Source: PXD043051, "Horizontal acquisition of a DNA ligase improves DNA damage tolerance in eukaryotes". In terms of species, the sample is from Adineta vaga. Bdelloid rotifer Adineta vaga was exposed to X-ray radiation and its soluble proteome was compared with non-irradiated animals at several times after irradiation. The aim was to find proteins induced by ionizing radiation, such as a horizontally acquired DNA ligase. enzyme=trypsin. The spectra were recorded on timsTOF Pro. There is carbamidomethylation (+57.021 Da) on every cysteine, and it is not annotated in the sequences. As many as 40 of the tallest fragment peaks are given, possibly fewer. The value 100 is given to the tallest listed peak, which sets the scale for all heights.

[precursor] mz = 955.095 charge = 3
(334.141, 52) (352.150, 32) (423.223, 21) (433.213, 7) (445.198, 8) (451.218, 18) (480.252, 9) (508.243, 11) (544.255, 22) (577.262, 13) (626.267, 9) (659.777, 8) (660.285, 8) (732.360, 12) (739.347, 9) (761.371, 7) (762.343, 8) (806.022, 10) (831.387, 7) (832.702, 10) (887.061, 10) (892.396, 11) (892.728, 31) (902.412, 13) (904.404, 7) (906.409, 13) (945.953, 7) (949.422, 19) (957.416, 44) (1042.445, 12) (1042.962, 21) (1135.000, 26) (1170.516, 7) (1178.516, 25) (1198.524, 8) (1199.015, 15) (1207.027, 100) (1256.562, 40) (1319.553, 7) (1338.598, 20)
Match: STYVGSGQWSGHWLGDNEATWHEMK
Confidence: probable, 90%
Modifications: none; Molecular formula: C127H175N35O40S; Calculated mass: 2862.2456 Da; Neutral mass: 2862.263 Da
Fragment ions: 334.14 = b3-H2O | 352.15 = b3 | 423.22 = a4 | 433.21 = b4-H2O | 451.22 = b4 | 508.24 = b5 | 544.26 = y4 | 577.26 = b6-H2O | 762.34 = b8-H2O | 831.39 = y6 | 892.40 = y23³⁺ | 892.73 = y23³⁺ iso1 | 902.41 = y7 | 949.42 = y16²⁺ | 1042.45 = y17²⁺ | 1135.00 = y19²⁺ | 1178.52 = y20²⁺ | 1198.52 = y21-NH3²⁺ | 1207.03 = y21²⁺ | 1256.56 = y22²⁺